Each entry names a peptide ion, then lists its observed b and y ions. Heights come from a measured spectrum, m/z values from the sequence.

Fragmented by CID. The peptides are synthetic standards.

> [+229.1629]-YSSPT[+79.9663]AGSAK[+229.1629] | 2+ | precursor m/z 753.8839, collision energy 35
376.276(16) [y1]
393.234(22) [b1]
447.313(11) [y2]
480.266(17) [b2]
534.345(11) [y3]
567.298(51) [b3]
591.366(39) [y4]
662.403(100) [y5]
664.350(15) [b4]
843.417(20) [y6]
845.364(9) [b5]
916.401(7) [b6]
940.470(16) [y7]
973.423(5) [b7]
1027.502(3) [y8]
1114.534(9) [y9]
1131.492(2) [b9]

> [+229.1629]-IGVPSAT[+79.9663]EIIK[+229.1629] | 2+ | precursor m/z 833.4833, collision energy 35
343.254(19) [b1]
376.276(36) [y1]
400.276(36) [b2]
456.754(2) [y5^2+]
489.360(23) [y2]
499.344(100) [b3]
535.788(1) [y7^2+]
584.315(5) [y8^2+]
596.397(3) [b4]
602.444(18) [y3]
633.849(4) [y9^2+]
662.360(2) [y10^2+]
683.429(6) [b5]
731.486(56) [y4]
754.466(10) [b6]
912.500(2) [y5]
983.538(3) [y6]
1064.523(6) [b8]
1070.570(36) [y7]
1167.622(66) [y8]
1177.607(18) [b9]
1290.691(18) [b10]
1323.712(13) [y10]

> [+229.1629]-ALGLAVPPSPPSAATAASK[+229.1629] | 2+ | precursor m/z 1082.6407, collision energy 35
414.291(2) [b2]
471.313(5) [b3]
534.345(1) [y3]
584.397(11) [b4]
655.434(38) [b5]
705.893(10) [y13^2+]
754.502(81) [b6]
755.427(16) [y14^2+]
851.555(1) [b7]
1032.589(2) [y9]
1035.640(3) [b9]
1129.641(8) [y10]
1216.673(5) [y11]
1313.726(3) [y12]
1410.779(100) [y13]
1509.847(6) [y14]
1580.885(3) [y15]

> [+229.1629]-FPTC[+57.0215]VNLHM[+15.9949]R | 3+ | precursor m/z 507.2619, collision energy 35
175.119(7) [y1]
230.110(13) [y3^2+]
286.652(13) [y4^2+]
322.154(33) [y2]
343.674(20) [y5^2+]
377.239(27) [b1]
393.208(20) [y6^2+]
459.213(100) [y3]
473.223(13) [y7^2+]
474.291(20) [b2]
572.297(60) [y4]
575.339(40) [b3]
599.816(40) [b8^2+]
673.333(27) [b9^2+]
686.340(93) [y5]
735.370(100) [b4]
785.409(20) [y6]
834.438(27) [b5]
948.481(27) [b6]
1061.565(13) [b7]

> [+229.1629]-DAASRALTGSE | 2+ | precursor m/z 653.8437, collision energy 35
235.092(8) [y2]
292.114(3) [y3]
345.197(68) [b1]
365.706(32) [b5^2+]
367.196(1) [y7^2+]
393.162(34) [y4]
401.224(14) [b6^2+]
416.234(23) [b2]
457.766(21) [b7^2+]
481.749(2) [y10^2+]
487.271(32) [b3]
506.246(5) [y5]
508.290(24) [b8^2+]
536.801(28) [b9^2+]
574.303(16) [b4]
577.283(2) [y6]
580.317(72) [b10^2+]
730.405(8) [b5]
733.384(7) [y7]
801.442(4) [b6]
820.416(19) [y8]
891.453(30) [y9]
914.526(9) [b7]
962.490(100) [y10]
1015.573(3) [b8]
1072.595(3) [b9]
1159.627(1) [b10]

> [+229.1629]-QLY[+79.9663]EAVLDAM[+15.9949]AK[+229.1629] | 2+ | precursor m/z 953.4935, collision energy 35
358.229(16) [b1]
376.276(20) [y1]
447.313(14) [y2]
471.313(9) [b2]
496.786(1) [y7^2+]
594.348(4) [y3]
665.385(57) [y4]
714.343(10) [b3]
780.412(20) [y5]
843.385(21) [b4]
893.496(29) [y6]
914.422(33) [b5]
992.565(12) [y7]
1013.491(44) [b6]
1063.602(13) [y8]
1126.575(26) [b7]
1192.645(8) [y9]
1241.602(100) [b8]
1312.639(13) [b9]
1435.674(5) [y10]
1459.674(4) [b10]
1530.711(10) [b11]
1548.758(11) [y11]

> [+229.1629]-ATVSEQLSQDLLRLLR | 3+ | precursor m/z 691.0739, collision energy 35
279.198(1) [y4^2+]
288.203(3) [y2]
301.207(4) [b1]
335.740(2) [y5^2+]
392.282(82) [y6^2+]
401.287(9) [y3]
402.255(8) [b2]
449.795(3) [y7^2+]
501.323(18) [b3]
513.825(5) [y8^2+]
557.388(9) [y4]
588.355(15) [b4]
613.883(4) [y10^2+]
670.472(11) [y5]
677.912(32) [y11^2+]
717.398(22) [b5]
742.433(1) [y12^2+]
783.556(5) [y6]
785.949(5) [y13^2+]
835.967(38) [b13^2+]
845.457(29) [b6]
886.007(23) [y15^2+]
892.509(46) [b14^2+]
898.583(3) [y7]
949.051(77) [b15^2+]
958.541(100) [b7]
1045.573(5) [b8]
1113.674(1) [y9]
1288.658(20) [b10]
1514.826(1) [b12]

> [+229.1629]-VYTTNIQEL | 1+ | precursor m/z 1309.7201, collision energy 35
492.302(11) [b2]
593.350(15) [b3]
694.397(16) [b4]
808.440(72) [b5]
921.524(92) [b6]
981.489(4) [y8]
1049.583(70) [b7]
1178.625(100) [b8]